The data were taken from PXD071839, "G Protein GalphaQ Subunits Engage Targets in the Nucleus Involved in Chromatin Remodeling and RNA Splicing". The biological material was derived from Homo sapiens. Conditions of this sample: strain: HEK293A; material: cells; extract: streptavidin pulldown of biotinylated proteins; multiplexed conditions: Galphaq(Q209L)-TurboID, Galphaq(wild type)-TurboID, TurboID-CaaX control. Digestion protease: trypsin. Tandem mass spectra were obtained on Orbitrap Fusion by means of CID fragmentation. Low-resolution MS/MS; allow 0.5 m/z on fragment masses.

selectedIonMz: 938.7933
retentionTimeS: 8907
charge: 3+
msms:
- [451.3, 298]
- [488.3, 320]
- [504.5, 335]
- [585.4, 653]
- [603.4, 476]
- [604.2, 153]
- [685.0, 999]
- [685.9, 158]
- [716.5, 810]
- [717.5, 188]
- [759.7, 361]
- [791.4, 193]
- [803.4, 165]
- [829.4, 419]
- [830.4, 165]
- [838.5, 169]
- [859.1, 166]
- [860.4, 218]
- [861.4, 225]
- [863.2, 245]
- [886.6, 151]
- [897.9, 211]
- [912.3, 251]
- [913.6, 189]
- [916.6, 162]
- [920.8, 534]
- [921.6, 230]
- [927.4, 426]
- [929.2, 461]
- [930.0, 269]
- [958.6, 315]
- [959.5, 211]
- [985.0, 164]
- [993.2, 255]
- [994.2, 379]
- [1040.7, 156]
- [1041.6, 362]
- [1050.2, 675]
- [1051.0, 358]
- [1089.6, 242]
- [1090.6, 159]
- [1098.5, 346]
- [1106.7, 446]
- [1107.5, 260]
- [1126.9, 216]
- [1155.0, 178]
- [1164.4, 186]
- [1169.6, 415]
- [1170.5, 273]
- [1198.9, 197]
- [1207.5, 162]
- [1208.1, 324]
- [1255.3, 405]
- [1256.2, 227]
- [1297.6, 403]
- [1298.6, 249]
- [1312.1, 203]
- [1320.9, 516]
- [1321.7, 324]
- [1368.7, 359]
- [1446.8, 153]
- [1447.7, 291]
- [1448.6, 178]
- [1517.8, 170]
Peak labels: 716.5: y6 | 1050.2: b15 2+ | 585.4: y5-H2O or b7 2+ | 1320.9: b20 2+ | 603.4: y5 | 929.2: b13 2+ | 1106.7: b16 2+ | 829.4: y7 | 1169.6: b7 | 1255.3: b19-H2O 2+ | 1297.6: b8 | 759.7: y13 2+ | 1368.7: b9 | 1098.5: b6 | 488.3: y4 | 958.6: y8 | 1170.5: b7 isotope | 1298.6: b8 isotope | 1089.6: y9 | 959.5: y8 isotope | 791.4: b4 | 717.5: y6 isotope | 1164.4: b17 2+ | 1155.0: b17-H2O 2+ | 1517.8: y13 | 859.1: y15 2+ | 830.4: y7 isotope | 1207.5: b18 2+ | 1090.6: y9 isotope | 604.2: y5 isotope | 1446.8: y12
First choice: (+304.21)-ELDEC(+57.02)FAQANDQMEILDSLIR, probability 0.99
Modifications: a TMTpro tag on the N-terminus and carbamidomethylation on C5
Elemental formula: C113[13C]7H193N29[15N]2O42S2
Calculated mass: 2813.3536 Da
Precursor mass error: +1.6 ppm
Intensity explained: 53%
Backbone bonds with an ion: 13 of 20
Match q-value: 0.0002
Source protein: Desmoplakin (DSP, P15924)
Residues: 106-126
Protein's organism: Homo sapiens